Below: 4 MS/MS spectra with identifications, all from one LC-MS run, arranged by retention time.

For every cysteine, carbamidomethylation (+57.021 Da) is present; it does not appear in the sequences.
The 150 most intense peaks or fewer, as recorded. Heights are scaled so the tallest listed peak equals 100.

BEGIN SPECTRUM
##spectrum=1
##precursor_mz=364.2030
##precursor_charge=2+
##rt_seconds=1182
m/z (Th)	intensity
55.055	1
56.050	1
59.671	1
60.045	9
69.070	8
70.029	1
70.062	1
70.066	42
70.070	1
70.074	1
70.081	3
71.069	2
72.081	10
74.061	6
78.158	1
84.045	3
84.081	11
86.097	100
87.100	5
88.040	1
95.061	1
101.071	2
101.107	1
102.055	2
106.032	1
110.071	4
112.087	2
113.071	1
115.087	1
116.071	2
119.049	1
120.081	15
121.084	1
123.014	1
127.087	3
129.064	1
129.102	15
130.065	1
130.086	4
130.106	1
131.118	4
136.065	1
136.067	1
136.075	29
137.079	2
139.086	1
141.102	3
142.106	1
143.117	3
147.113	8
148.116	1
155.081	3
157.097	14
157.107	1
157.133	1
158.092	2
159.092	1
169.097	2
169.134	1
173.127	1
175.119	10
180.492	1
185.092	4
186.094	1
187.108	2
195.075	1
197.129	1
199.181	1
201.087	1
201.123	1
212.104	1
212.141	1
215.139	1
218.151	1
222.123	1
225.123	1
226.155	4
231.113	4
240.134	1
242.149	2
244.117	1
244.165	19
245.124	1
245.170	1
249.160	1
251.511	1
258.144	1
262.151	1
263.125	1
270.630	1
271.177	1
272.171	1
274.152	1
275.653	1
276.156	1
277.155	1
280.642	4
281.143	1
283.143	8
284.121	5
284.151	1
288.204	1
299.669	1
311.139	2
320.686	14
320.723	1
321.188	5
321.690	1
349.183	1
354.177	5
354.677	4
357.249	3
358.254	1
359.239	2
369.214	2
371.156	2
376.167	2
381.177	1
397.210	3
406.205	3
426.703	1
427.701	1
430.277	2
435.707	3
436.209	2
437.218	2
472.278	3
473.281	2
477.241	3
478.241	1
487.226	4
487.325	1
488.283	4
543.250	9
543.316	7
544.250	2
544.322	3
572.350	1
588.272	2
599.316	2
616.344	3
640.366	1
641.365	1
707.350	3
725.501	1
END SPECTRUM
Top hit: SPAPVEK (90%)
Molecular formula: C32H54N8O11
Labelled peaks:
| m/z | ion |
|---|---|
| 147.11 | y1 |
| 472.28 | y4 |
| 543.32 | y5 |
| 640.37 | y6 |
| 320.69 | y6^2+ |
| 185.09 | b2 |
| 129.10 | y1-H2O |
| 130.09 | y1-NH3 |
| 258.14 | y2-H2O |
| 60.05 | a1 |
| 157.10 | a2 |
| 397.21 | internal-APVE |
| 70.07 | immonium P |
| 72.08 | immonium V |
| 84.05 | immonium E-H2O |
| 84.08 | immonium K-NH3 |
| 101.11 | immonium K |
| 102.06 | immonium E |
| 130.11 | y1-H2O 13C |
| 148.12 | y1 13C |
| 186.09 | b2 13C |
| 321.19 | y6^2+ 13C |
| 321.69 | y6^2+ 13C2 |
| 544.32 | y5 13C |
| 641.37 | y6 13C |

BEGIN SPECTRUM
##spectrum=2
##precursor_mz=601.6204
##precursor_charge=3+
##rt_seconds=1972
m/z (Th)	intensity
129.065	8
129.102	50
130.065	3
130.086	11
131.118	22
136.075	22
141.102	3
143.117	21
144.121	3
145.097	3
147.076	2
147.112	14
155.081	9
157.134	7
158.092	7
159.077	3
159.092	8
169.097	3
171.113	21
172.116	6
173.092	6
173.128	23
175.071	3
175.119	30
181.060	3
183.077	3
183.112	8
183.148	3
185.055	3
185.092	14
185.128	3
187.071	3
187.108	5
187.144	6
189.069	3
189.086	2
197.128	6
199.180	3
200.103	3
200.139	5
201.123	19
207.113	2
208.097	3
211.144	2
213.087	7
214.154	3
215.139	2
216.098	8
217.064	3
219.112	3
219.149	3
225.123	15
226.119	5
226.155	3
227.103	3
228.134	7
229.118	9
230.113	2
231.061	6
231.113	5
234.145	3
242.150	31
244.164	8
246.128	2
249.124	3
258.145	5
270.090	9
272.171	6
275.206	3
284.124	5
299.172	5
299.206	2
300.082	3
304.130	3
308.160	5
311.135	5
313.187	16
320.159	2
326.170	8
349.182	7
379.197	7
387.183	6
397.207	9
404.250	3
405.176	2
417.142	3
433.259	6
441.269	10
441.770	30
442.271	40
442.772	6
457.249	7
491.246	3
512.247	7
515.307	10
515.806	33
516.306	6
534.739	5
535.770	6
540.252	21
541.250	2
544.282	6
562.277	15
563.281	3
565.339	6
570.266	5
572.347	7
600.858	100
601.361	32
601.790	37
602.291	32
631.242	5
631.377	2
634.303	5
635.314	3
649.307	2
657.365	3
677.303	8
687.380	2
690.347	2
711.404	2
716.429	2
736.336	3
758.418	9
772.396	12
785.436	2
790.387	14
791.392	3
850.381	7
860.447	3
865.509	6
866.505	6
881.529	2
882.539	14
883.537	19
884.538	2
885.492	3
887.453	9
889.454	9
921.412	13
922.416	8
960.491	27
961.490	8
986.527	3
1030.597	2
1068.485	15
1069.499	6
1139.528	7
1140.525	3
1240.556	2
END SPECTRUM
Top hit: LQSSFTAFANSHYSSR (99%)
Molecular formula: C79H115N23O26
Labelled peaks:
| m/z | ion |
|---|---|
| 175.12 | y1 |
| 349.18 | y3 |
| 512.25 | y4 |
| 649.31 | y5 |
| 736.34 | y6 |
| 850.38 | y7 |
| 921.41 | y8 |
| 1068.49 | y9 |
| 534.74 | y9^2+ |
| 1139.53 | y10 |
| 570.27 | y10^2+ |
| 1240.56 | y11 |
| 242.15 | b2 |
| 158.09 | y1-NH3 |
| 225.12 | b2-NH3 |
| 214.15 | a2 |
| 136.08 | immonium Y |
| 922.42 | y8 13C |
| 1140.53 | y10 13C |

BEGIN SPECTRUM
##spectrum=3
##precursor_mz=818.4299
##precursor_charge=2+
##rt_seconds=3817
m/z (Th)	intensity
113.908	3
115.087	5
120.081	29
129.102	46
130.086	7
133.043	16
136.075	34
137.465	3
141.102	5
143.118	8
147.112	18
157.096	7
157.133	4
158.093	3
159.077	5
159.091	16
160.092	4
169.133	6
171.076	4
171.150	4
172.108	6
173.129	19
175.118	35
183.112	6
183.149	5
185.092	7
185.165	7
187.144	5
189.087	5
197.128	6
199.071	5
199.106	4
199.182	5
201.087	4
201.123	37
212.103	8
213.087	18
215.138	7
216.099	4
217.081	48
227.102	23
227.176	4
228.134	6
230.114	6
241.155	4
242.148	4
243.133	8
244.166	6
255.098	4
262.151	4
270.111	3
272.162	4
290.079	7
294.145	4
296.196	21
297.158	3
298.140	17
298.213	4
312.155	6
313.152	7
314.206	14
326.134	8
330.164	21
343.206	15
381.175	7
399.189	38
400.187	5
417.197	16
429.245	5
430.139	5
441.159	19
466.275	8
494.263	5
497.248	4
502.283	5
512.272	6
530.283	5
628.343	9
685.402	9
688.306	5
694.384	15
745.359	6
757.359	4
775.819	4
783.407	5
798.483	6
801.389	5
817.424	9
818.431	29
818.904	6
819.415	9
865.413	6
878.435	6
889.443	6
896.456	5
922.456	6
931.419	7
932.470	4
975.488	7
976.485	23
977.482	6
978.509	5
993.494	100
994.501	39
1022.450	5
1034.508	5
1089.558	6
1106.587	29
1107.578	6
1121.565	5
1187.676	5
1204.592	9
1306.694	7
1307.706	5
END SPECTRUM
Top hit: SEISLLPSDIDRYK (99%)
Molecular formula: C72H118N18O25
Labelled peaks:
| m/z | ion |
|---|---|
| 147.11 | y1 |
| 466.28 | y3 |
| 694.38 | y5 |
| 993.49 | y8 |
| 497.25 | y8^2+ |
| 1106.59 | y9 |
| 1306.69 | y11 |
| 217.08 | b2 |
| 330.16 | b3 |
| 417.20 | b4 |
| 530.28 | b5 |
| 129.10 | y1-H2O |
| 130.09 | y1-NH3 |
| 878.44 | y7-H2O |
| 975.49 | y8-H2O |
| 1089.56 | y9-NH3 |
| 199.07 | b2-H2O |
| 312.16 | b3-H2O |
| 399.19 | b4-H2O |
| 512.27 | b5-H2O |
| 189.09 | a2 |
| 502.28 | a5 |
| 818.43 | prec^2+ |
| 296.20 | internal-ISL-H2O |
| 314.21 | internal-ISL |
| 136.08 | immonium Y |
| 994.50 | y8 13C |
| 1307.71 | y11 13C |

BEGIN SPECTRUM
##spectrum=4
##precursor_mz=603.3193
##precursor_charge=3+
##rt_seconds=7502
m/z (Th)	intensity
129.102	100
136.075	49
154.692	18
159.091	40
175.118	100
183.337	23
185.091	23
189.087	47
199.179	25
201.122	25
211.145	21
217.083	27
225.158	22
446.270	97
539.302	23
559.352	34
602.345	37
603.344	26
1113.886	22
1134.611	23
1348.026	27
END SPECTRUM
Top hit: SEDTLKALEDFLASLR (90%)
Molecular formula: C79H130N20O28
Labelled peaks:
| m/z | ion |
|---|---|
| 175.12 | y1 |
| 446.27 | y4 |
| 559.35 | y5 |
| 1134.61 | y10 |
| 217.08 | b2 |
| 189.09 | a2 |
| 201.12 | internal-SL |

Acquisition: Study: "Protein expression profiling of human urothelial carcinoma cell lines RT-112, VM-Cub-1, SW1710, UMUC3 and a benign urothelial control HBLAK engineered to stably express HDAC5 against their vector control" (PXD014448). The sample originates from Homo sapiens. Recorded for this sample: strain: HBLAK; material: cultured cells; genotype: empty vector control; health: benign urothelial; medium: CnT-Prime epithelial culture medium. The proteins underwent trypsin digestion. Run on Q Exactive, fragmented with HCD.